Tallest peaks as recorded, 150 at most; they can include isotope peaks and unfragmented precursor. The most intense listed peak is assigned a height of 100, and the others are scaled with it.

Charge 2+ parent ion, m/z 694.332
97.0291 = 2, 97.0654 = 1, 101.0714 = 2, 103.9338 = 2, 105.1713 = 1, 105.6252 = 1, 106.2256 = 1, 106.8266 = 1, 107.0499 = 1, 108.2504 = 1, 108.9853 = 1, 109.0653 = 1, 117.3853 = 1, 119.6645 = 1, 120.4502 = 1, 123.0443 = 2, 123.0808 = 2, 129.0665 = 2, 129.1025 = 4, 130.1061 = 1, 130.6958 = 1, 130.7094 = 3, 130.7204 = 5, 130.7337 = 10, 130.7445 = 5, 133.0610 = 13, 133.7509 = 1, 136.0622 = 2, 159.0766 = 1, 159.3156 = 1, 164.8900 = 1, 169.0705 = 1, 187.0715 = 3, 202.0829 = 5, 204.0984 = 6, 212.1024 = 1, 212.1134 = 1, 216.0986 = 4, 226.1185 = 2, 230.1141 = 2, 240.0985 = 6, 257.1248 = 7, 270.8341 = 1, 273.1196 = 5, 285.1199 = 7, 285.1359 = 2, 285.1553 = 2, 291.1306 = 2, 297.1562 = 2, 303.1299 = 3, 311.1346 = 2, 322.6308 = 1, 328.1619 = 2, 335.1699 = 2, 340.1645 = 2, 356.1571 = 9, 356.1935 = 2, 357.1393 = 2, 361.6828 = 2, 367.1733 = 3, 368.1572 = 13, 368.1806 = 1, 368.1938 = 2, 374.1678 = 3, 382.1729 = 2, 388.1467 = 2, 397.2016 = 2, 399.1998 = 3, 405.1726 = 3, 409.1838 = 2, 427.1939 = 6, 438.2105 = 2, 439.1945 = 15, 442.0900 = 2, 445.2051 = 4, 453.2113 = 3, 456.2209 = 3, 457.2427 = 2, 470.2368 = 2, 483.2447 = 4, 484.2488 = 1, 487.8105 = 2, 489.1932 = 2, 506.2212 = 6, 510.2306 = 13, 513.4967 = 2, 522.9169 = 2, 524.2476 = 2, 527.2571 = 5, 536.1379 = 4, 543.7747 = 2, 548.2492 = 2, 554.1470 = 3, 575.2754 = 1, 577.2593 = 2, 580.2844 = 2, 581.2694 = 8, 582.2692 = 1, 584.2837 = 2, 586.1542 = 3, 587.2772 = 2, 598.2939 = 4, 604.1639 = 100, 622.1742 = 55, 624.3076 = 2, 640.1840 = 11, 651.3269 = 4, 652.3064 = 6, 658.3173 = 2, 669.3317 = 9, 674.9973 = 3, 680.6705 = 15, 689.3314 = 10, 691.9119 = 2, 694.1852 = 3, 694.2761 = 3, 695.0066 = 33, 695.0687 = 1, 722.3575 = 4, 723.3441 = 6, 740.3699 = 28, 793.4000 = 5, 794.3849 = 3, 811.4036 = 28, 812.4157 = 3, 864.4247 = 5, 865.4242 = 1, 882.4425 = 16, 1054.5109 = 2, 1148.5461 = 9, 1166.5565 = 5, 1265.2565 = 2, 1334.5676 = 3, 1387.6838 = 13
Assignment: QQQAAAAAAATNSAN 99%
Mods: none; Calculated monoisotopic mass: 1386.6488 Da; Share of listed intensity explained: 37%; Protein's organism: Homo sapiens; Observed mass: 1386.649 Da
Labelled peaks: a1 at 101.07, y1 at 133.06, y2-NH3 at 187.07, y2 at 204.10, b2-NH3 at 240.10, b2 at 257.12, y3-H2O at 273.12, internal-TNS-H2O at 285.12, internal-AAAA at 285.16, y3 at 291.13, internal-TNS at 303.13, internal-QQA at 328.16, b3-H2O at 367.17, b3-NH3 at 368.16, b3-H2O iso1 at 368.18, internal-ATNS at 374.17, y4-NH3 at 388.15, internal-QQAA at 399.20, y4 at 405.17, b4-H2O at 438.21, b4-NH3 at 439.19, b4 at 456.22, y5-NH3 at 489.19, y5 at 506.22, b5-NH3 at 510.23, b5 at 527.26, y6 at 577.26, b6-H2O at 580.28, b6-NH3 at 581.27, b6-NH3 iso1 at 582.27, b6 at 598.29, b7-H2O at 651.33, b7-NH3 at 652.31, b7 at 669.33, b8-H2O at 722.36, b8-NH3 at 723.34, b8 at 740.37, b9-H2O at 793.40, b9-NH3 at 794.38, b9 at 811.40, b10 at 882.44, b13-H2O at 1166.56

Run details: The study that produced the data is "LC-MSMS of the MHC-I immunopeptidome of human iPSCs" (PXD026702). The biological material was derived from Homo sapiens. Sample preparation did not include digestion with a protease. The instrument used was Q Exactive HF.